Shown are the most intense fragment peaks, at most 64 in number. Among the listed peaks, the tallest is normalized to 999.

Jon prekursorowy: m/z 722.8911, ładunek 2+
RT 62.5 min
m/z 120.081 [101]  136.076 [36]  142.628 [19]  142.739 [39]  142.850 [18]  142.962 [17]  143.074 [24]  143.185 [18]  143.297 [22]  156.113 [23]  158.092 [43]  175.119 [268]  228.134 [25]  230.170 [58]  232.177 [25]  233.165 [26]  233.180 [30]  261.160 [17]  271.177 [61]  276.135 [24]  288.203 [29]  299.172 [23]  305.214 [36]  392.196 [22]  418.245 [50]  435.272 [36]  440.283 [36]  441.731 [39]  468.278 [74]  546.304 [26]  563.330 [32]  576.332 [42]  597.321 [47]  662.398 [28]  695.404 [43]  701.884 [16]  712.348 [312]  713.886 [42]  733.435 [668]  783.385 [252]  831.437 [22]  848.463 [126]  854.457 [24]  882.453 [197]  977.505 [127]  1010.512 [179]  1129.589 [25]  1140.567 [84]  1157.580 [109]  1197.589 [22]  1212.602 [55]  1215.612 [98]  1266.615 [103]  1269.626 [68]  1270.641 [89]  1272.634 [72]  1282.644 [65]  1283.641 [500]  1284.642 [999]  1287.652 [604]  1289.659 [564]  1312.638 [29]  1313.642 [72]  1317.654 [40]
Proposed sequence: [+304.2071]-YEDAVQFIR (secure, 99%)
Modified residues: a TMTpro tag on the N-terminus; Elemental formula: C60[13C]7H102N14[15N]2O19; Calculated monoisotopic mass: 1443.7683 Da; Precursor mass error: -0.4 ppm; Bonds covered: 8 of 8; Observed mass: 1443.768 Da; Order not fixed by the main ion series: none
Ion assignments: immonium F at 120.081, immonium Y at 136.076, y1-NH3+ at 158.092, y1+ at 175.119, internal-VQ at 228.134, internal-FI-CO at 233.165, internal-FI at 261.160, y2-NH3+ at 271.177, internal-QF at 276.135, y2+ at 288.203, internal-AVQ at 299.172, whole tag at 305.214, y3-NH3+ at 418.245, y3+ at 435.272, a1+ at 440.283, b1+ at 468.278, y4-NH3+ at 546.304, y4+ at 563.330, b2+ at 597.321, y5+ at 662.398, b3+ at 712.348, prec-H2O++ at 713.886, y6+ at 733.435, b4+ at 783.385, y7-NH3+ at 831.437, y7+ at 848.463, a5+ at 854.457, b5+ at 882.453, y8+ at 977.505, b6+ at 1010.512, a7+ at 1129.589, b7+ at 1157.580

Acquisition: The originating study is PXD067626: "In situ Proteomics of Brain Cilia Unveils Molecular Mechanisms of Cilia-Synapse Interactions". Origin (species): Mus musculus. Recorded for this sample: extract: streptavidin-enriched biotinylated proteins; fraction: fraction 5. The protease used was trypsin. Fragmentation method: HCD.